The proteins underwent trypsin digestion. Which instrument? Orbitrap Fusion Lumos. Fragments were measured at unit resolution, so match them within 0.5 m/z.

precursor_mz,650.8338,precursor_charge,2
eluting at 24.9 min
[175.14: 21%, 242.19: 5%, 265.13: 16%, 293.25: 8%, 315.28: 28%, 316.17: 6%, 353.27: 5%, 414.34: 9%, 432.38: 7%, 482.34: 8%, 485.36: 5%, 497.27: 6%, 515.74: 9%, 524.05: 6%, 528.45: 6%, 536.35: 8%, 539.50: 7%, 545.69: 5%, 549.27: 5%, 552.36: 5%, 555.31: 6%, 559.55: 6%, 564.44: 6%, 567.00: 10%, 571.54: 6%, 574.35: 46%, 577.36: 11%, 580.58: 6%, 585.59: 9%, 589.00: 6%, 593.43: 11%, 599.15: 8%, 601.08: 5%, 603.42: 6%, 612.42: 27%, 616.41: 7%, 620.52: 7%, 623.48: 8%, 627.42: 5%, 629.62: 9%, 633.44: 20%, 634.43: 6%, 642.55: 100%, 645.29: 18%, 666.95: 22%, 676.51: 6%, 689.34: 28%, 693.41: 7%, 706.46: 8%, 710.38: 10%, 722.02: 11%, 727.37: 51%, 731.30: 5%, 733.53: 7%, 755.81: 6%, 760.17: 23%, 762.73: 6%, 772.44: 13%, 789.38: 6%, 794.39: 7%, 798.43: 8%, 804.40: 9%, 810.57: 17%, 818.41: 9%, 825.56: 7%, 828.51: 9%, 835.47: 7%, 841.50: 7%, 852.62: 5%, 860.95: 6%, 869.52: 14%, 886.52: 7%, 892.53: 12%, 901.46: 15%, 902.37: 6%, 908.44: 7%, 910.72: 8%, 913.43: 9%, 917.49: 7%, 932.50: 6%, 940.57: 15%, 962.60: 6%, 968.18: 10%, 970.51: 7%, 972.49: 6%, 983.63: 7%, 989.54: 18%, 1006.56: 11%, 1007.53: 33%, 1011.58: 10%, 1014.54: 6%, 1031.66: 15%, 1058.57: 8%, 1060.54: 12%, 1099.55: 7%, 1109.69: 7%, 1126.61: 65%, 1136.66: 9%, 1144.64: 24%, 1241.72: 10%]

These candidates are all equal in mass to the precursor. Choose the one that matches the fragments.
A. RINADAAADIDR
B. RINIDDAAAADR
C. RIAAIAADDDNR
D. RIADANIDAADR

Answer B: RINIDDAAAADR.

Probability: 99%
What each peak is: y1 at 175.14, a2 at 242.19, y4-H2O at 414.34, y4 at 432.38, y5-H2O at 485.36, y6 at 574.35, b5 at 612.42, y7 at 689.34, b6-NH3 at 710.38, b6 at 727.37, b7 at 798.43, y8 at 804.40, a8 at 841.50, b8 at 869.52, y9 at 917.49, b9 at 940.57, a10 at 983.63, b10 at 1011.58, y10-NH3 at 1014.54, y10 at 1031.66, b11 at 1126.61, y11 at 1144.64